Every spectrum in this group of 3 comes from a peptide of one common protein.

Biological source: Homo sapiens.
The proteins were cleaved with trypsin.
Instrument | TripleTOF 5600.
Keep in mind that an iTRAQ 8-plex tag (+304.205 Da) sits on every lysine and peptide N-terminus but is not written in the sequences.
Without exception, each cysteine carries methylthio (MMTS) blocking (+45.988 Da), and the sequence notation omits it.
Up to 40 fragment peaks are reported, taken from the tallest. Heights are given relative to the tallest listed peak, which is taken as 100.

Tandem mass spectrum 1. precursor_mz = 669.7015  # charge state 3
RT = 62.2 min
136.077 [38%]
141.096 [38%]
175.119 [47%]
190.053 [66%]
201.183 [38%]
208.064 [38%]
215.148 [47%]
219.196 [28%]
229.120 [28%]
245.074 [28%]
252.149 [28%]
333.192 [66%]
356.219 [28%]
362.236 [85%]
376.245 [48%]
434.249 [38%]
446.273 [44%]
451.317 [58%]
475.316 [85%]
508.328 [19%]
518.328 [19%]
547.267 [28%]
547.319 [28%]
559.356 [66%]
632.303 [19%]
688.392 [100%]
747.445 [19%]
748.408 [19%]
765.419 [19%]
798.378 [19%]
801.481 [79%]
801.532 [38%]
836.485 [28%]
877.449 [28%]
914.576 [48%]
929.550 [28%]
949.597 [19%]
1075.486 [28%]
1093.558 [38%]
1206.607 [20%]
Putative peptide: GLGTDEDTLIEILASR [0.99]
What each peak is:
y(1)	175.119
y(3)	333.192
y(4)	446.273
y(5)	559.356
y(6)	688.392
y(7)	801.481
y(8)	914.576
b(1)	362.236
b(2)	475.316
b(5)	748.408
b(6)	877.449
b(9)	1206.607
int(DE)	245.074
int(LIE)	356.219

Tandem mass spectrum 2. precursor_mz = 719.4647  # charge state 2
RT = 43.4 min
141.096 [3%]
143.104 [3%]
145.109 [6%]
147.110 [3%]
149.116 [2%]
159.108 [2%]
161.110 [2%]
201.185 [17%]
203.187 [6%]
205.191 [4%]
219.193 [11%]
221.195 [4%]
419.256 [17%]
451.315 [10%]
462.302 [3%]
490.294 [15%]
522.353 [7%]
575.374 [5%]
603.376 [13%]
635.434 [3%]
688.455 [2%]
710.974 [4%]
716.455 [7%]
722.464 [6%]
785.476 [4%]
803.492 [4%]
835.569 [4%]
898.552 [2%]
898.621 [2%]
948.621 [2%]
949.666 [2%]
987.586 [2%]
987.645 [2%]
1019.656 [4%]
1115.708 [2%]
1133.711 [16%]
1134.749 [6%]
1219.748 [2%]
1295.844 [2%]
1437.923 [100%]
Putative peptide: NALLSLAK [0.99]
What each peak is:
y(1)	451.315
y(2)	522.353
y(3)	635.434
y(4)	722.464
y(5)	835.569
y(6)	948.621
b(1)	419.256
b(2)	490.294
b(3)	603.376
b(4)	716.455
b(5)	803.492
b(5)-H2O	785.476
b(6)-H2O	898.552
a(2)	462.302
a(3)	575.374
prec	1437.923

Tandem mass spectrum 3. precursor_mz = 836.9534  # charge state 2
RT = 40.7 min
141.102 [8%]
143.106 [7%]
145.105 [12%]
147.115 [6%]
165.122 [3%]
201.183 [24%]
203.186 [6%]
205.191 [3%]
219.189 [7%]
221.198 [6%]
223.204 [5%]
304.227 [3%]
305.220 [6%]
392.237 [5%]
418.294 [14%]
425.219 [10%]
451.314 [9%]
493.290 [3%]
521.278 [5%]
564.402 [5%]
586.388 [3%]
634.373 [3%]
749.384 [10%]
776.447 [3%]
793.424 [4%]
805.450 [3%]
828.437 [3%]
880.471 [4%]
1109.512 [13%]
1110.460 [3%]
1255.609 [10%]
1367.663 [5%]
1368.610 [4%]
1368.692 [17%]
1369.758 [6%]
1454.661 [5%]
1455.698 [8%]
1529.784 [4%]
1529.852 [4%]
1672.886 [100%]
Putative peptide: SEIDMNDIK [0.99]
What each peak is:
y(1)	451.314
y(2)	564.402
b(1)	392.237
b(2)	521.278
b(3)	634.373
b(4)	749.384
b(7)	1109.512
y(4)-NH3	776.447
a(2)	493.290
prec-NH3(2+)	828.437
prec	1672.886

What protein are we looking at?
Annexin A1 (ANXA1, P04083).

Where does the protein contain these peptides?
GLGTDEDTLIEILASR (129-144), NALLSLAK (178-185), SEIDMNDIK (304-312).

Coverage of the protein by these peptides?
33 of 346 amino acid residues (10%).